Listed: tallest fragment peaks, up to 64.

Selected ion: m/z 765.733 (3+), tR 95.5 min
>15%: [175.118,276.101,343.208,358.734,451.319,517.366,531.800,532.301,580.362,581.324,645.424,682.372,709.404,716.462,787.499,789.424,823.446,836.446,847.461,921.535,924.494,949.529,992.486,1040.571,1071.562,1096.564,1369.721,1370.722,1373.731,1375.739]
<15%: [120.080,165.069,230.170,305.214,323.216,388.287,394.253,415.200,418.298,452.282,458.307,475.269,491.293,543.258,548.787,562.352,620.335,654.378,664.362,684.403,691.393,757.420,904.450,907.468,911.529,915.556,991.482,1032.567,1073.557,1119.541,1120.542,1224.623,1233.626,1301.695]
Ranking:
  (+304.21)-FETPGIM(+15.99)QFTNEEK(+304.21) [0.99]
Modifications: a TMTpro tag on the N-terminus, oxidation on M7 and a TMTpro tag on K14
Molecular formula: C90[13C]14H161N19[15N]4O32S
Monoisotopic mass: 2294.1750 Da
Bonds covered: 12 of 13
Measured neutral mass: 2294.177 Da
Identified fragments: 451.32: y1, 580.36: y2, 709.40: y3, 823.45: y4, 924.49: y5, 1071.56: y6, 452.28: b1, 581.32: b2, 682.37: b3, 836.45: b5, 949.53: b6, 1096.56: b7, 1224.62: b8, 562.35: y2-H2O, 691.39: y3-H2O, 907.47: y5-NH3, 664.36: b3-H2O, 1032.57: b7-CH4SO, 654.38: a3, 921.54: a6, 276.10: internal M(+15.99)Q, 415.20: internal PGIM(+15.99), 543.26: internal PGIM(+15.99)Q, 120.08: imm F, 305.21: intact tag
Apparently also in the isolation window: (+304.21)-LVQAAQM(+15.99)LQSDPYSVPAR (3+), giving 175.12: y1, 343.21: y3, 517.37: b2, 645.42: b3, 716.46: b4, 787.50: b5, 789.42: y7, 904.45: y8, 915.56: b6, 991.48: y9, 1119.54: y10

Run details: The sample under study is from Homo sapiens. Sample conditions: strain: GSC456; material: glioblastoma stem cells; health: glioblastoma; fraction: 04. Enzyme: trypsin. Which instrument and fragmentation? Orbitrap Fusion Lumos and HCD.